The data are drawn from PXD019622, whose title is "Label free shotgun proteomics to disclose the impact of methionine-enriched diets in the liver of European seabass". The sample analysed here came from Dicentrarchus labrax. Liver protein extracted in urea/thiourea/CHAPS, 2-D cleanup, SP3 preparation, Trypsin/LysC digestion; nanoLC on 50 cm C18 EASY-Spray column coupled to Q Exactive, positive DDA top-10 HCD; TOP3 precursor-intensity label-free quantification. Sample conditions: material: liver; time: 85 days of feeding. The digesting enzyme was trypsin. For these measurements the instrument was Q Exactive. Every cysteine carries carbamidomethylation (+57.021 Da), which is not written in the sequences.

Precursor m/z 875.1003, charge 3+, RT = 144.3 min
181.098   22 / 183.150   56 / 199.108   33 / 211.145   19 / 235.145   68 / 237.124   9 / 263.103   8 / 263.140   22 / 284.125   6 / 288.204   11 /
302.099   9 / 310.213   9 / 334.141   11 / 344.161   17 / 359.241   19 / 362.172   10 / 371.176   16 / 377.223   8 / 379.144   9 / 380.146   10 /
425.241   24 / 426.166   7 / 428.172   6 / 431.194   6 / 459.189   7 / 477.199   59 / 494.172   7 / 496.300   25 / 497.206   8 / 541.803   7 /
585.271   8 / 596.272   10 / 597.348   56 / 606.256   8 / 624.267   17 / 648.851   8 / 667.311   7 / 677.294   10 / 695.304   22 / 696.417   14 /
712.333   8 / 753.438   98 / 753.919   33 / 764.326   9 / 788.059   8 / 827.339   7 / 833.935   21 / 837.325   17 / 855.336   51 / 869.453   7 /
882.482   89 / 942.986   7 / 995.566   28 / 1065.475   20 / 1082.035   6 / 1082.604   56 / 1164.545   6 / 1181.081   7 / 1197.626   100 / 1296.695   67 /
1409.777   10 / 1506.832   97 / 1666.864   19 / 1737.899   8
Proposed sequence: VYPTYDFACPIVDSLEGVTHALR [0.99]
PTMs: only the fixed ones
Calculated mass: 2622.2788 Da
Explained intensity: 86%
Bond coverage: 18 of 22
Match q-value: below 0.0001
Source protein: Bifunctional glutamate/proline--tRNA ligase (eprs1, A0A8C4NRT5)
Taxon: Dicentrarchus labrax
Observed mass: 2622.279 Da
Marked peaks:
- 181.098: int(PT-18)
- 183.150: int(PI-28)
- 199.108: int(PT)
- 211.145: int(PI)
- 235.145: a2
- 263.103: int(DF)
- 263.140: b2
- 288.204: y2
- 310.213: int(PIV)
- 334.141: int(DFA)
- 344.161: int(YPT-18)
- 359.241: y3
- 362.172: int(YPT)
- 371.176: int(CPI)
- 377.223: y7^2+
- 379.144: int(FAC)
- 380.146: int(TYD)
- 425.241: int(PIVD)
- 426.166: int(YDF)
- 477.199: int(PTYD)
- 494.172: int(DFAC)
- 496.300: y4
- 497.206: int(YDFA)
- 541.803: y10^2+
- 597.348: y5
- 624.267: int(PTYDF)
- 648.851: y12^2+
- 695.304: int(PTYDFA)
- 696.417: y6
- 753.438: y7
- 753.919: y14^2+
- 833.935: y15^2+
- 869.453: y16^2+
- 882.482: y8
- 942.986: y17^2+
- 995.566: y9
- 1082.035: y19^2+
- 1082.604: y10
- 1181.081: y21^2+
- 1197.626: y11
- 1296.695: y12
- 1409.777: y13
- 1506.832: y14
- 1666.864: y15
- 1737.899: y16